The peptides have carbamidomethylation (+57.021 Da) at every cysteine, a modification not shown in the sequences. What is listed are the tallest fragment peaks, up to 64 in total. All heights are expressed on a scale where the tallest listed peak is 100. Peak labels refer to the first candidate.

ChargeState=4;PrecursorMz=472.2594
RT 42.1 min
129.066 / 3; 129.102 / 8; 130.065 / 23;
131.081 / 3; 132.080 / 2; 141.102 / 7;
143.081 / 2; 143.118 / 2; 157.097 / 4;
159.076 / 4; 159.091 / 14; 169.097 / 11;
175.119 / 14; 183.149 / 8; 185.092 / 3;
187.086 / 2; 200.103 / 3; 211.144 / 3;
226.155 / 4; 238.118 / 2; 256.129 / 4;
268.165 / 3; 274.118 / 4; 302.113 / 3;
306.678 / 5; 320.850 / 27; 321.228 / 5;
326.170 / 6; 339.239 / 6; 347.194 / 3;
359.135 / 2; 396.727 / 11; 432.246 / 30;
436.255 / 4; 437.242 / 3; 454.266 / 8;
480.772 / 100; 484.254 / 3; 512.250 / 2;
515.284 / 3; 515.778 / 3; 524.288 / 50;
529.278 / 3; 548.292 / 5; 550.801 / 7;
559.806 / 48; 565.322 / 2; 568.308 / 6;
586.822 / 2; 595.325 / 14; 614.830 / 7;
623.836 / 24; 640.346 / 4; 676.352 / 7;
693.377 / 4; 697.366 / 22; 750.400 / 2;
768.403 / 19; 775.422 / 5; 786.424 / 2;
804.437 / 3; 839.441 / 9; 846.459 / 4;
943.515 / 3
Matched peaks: 129.066 (int(GA)) | 131.081 (int(AS-CO)) | 141.102 (int(PA-CO)) | 143.081 (int(AA)) | 157.097 (int(SP-CO)) | 159.076 (int(AS)) | 159.091 (W immonium) | 169.097 (int(PA)) | 175.119 (y1) | 183.149 (int(PI-CO)) | 185.092 (int(SP)) | 200.103 (int(GAA)) | 211.144 (int(PI)) | 226.155 (b2) | 238.118 (int(ASP-H2O)) | 256.129 (int(ASP)) | 268.165 (int(PAV)) | 274.118 (int(DW-CO)) | 302.113 (int(DW)) | 320.850 (y8³⁺) | 321.228 (b3-H2O) | 326.170 (int(PID)) | 339.239 (b3) | 347.194 (y5²⁺) | 359.135 (int(DWG)) | 396.727 (y6²⁺) | 432.246 (y7²⁺) | 436.255 (b4-H2O) | 437.242 (b4-NH3) | 454.266 (b4) | 480.772 (y8²⁺) | 512.250 (int(PIDW)) | 515.284 (y9-H2O²⁺) | 515.778 (y9-NH3²⁺) | 524.288 (y9²⁺) | 548.292 (y4-NH3) | 550.801 (y10-H2O²⁺) | 559.806 (y10²⁺) | 565.322 (y4) | 595.325 (y11²⁺) | 614.830 (y12-H2O²⁺) | 623.836 (y12²⁺) | 640.346 (b5) | 676.352 (y5-NH3) | 693.377 (y5) | 697.366 (b6) | 750.400 (b7-H2O) | 768.403 (b7) | 775.422 (y6-NH3) | 839.441 (b8) | 846.459 (y7-NH3) | 943.515 (y8-NH3)
Interpretation: KPIDWGAASPAVQSFRR (almost certain)
Elemental formula: C85H132N26O23
Error: +6.7 ppm
Explained intensity: 90%
Cleavages seen: 13 of 16
Taxon: Homo sapiens
Residues whose order the peaks leave open: K1-P2, S14-R16

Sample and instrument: Organism: Homo sapiens. Experimental condition: material: lens fiber cells; extract: urea-insoluble fraction; lens region: outer nucleus. For digestion, trypsin was used. Instrument: Q Exactive (fragmentation by HCD).